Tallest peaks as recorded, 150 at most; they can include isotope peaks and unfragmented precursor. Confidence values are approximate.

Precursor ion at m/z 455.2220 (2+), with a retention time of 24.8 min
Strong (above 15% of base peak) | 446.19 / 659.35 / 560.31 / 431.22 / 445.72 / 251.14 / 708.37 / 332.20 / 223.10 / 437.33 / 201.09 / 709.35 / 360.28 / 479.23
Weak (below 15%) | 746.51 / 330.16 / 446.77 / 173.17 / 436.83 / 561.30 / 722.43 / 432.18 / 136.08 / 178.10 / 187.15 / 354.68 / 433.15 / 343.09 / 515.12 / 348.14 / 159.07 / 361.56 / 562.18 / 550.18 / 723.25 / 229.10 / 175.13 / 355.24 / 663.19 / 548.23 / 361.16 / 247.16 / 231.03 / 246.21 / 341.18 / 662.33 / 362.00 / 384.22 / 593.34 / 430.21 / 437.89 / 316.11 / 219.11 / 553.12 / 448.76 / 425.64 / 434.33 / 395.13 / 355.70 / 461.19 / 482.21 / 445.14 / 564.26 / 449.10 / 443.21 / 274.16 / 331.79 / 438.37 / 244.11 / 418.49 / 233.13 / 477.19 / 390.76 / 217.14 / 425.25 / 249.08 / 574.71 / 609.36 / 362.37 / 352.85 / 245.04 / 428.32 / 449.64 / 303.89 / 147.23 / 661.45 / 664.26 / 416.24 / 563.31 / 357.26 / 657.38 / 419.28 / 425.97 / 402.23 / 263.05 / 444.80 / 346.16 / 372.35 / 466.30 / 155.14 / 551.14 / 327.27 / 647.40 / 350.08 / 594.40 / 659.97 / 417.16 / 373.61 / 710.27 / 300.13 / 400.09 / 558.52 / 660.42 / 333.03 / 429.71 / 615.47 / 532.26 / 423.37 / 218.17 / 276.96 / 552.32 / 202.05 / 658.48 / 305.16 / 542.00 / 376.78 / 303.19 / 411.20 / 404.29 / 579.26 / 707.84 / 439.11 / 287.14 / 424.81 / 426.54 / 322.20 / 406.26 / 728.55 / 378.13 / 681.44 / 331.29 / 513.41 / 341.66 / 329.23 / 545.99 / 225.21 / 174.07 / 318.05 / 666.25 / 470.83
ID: YSVEANAR
Conf.: 0.99
Modified residues: none
Chemical formula: C38H60N12O14
Precursor error: -6.3 ppm
Share of listed intensity explained: 45%
Backbone bonds with an ion: 7 of 7
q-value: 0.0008
Protein match: Peptidase M3A/M3B catalytic domain-containing protein (AB1Y20_023478, A0AB34JGU1)
Protein's organism: Prymnesium parvum
Precursor neutral mass: 908.429 Da
Annotated peaks:
175.13,y1
246.21,y2
360.28,y3
431.22,y4
560.31,y5
659.35,y6
330.16,y6²⁺
746.51,y7
251.14,b2
479.23,b4
233.13,b2-H2O
332.20,b3-H2O
461.19,b4-H2O
532.26,b5-H2O
223.10,a2
446.19,precursor-H2O²⁺
361.16,y3 M+1
432.18,y4 M+1
561.30,y5 M+1

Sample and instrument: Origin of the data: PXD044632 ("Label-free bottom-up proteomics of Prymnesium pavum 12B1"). Sample source (organism): Prymnesium parvum. Sample conditions: strain: 12B1; material: lyophilized cell pellet; extract: tryptic peptides (urea/SDS lysate). The proteins had been digested by trypsin. The spectra come from Orbitrap Fusion, and fragmentation was by CID. Low-resolution MS/MS; allow 0.5 m/z on fragment masses.